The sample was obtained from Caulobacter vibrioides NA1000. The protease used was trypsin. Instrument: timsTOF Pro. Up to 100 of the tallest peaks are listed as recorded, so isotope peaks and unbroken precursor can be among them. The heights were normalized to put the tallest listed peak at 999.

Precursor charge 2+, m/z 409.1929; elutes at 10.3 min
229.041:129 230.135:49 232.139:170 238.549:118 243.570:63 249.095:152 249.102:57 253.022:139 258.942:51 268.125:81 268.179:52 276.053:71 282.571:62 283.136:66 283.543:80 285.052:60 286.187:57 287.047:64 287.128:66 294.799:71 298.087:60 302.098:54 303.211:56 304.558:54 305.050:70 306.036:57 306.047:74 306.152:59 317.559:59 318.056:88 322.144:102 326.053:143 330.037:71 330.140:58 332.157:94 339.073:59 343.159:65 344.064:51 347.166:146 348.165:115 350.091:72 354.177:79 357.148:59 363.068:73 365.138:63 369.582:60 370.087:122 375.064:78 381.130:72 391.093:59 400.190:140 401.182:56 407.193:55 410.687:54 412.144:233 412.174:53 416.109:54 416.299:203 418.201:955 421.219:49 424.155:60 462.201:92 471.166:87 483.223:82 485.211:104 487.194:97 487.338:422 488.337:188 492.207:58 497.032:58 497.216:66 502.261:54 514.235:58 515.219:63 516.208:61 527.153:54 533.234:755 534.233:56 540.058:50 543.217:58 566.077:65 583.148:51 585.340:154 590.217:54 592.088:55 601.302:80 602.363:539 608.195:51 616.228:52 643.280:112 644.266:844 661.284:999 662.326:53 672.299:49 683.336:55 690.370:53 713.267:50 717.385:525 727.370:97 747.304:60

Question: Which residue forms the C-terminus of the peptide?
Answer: R, that is, arginine.

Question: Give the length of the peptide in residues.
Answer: Residues: 8.

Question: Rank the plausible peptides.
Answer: GVQDADGR
Estimated probability: 99%

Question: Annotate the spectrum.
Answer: 232.14 is y2 | 347.17 is y3 | 418.20 is y4 | 533.23 is y5 | 661.28 is y6 | 400.19 is b4 | 643.28 is b7 | 330.14 is y3-NH3 | 401.18 is y4-NH3 | 515.22 is y5-H2O | 516.21 is y5-NH3 | 644.27 is y6-NH3 | 322.14 is y6-H2O++ | 268.13 is b3-NH3 | 302.10 is int(DAD) | 343.16 is int(VQD) | 534.23 is y5 isotope